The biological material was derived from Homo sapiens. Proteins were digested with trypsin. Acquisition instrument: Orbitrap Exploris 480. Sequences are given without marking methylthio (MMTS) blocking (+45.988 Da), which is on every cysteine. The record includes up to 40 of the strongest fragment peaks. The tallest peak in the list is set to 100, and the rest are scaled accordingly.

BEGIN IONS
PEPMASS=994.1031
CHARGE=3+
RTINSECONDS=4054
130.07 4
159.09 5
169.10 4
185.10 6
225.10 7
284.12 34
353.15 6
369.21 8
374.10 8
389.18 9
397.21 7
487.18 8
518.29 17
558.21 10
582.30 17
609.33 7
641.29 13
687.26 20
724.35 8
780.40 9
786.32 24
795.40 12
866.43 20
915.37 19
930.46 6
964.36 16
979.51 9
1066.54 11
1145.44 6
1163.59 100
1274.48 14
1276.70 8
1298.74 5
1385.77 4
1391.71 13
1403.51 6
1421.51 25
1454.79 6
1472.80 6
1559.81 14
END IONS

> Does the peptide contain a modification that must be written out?
Yes. Mods: deamidation on N9 and oxidation on M12.

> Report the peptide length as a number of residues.
It contains 27 residues.

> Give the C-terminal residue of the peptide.
Residue: lysine (K).

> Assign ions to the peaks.
609.33 is y5 | 724.35 is y6 +D | 795.40 is y7 +A | 866.43 is y8 +A | 979.51 is y9 +L | 1066.54 is y10 +S | 1163.59 is y11 +P | 582.30 is y11^2+ | 1276.70 is y12 +L | 1391.71 is y13 +D | 1559.81 is y15 +PA | 780.40 is y15^2+ | 225.10 is b2 +SH | 374.10 is b3 +C | 487.18 is b4 +I | 558.21 is b5 +A | 687.26 is b6 +E | 786.32 is b7 +V | 915.37 is b8 +E | 1145.44 is b10 +N[Deamidated]D | 1274.48 is b11 +E | 1421.51 is b12 +M[Oxidation] | 1403.51 is b12-H2O | 169.10 is internal PA | 284.12 is internal PAD | 369.21 is internal PSLA | 397.21 is internal PADL

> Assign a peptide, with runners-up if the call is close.
* SHCIAEVEN[Deamidated]DEM[Oxidation]PADLPSLAADFVESK	probable

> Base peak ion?
m/z 1163.59 corresponds to y11, i.e. the last 11 residues (PSLAADFVESK), charge 1+.

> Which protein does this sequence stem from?
Albumin (ALB, P02768), residues 311 to 337.

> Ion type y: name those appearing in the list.
y5, y6, y7, y8, y9, y10, y11, y12, y13 and y15.